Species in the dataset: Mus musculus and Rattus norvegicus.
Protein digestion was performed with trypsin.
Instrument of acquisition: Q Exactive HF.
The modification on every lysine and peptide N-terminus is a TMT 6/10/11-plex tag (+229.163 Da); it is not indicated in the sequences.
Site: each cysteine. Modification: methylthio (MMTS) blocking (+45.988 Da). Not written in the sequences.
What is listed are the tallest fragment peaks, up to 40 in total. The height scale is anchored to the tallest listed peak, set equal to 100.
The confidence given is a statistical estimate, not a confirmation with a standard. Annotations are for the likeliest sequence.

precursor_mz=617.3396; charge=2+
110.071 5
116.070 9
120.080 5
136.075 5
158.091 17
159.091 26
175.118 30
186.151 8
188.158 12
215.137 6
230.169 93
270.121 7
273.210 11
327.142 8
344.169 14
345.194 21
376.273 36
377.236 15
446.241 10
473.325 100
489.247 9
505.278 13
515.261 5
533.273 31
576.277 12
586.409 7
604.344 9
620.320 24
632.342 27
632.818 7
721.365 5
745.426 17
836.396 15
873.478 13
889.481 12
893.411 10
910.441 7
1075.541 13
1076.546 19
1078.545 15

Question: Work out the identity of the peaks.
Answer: y1-NH3 at 158.091 | immonium W at 159.091 | y1 at 175.118 | whole tag at 230.169 | y2-NH3 at 344.169 | b1 at 345.194 | b2 at 446.241 | y3 at 489.247 | a3 at 505.278 | b3-H2O at 515.261 | b3 at 533.273 | a4 at 604.344 | b4 at 632.342 | b5 at 745.426 | b6 at 873.478 | y7 at 889.481

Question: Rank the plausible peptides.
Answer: DTSVLQWR (99%)

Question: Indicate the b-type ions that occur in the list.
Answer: b1, b2, b3, b4, b5 and b6.

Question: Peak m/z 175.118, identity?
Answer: The signal at m/z 175.118 corresponds to y1, namely the last residue (R), charge 1+.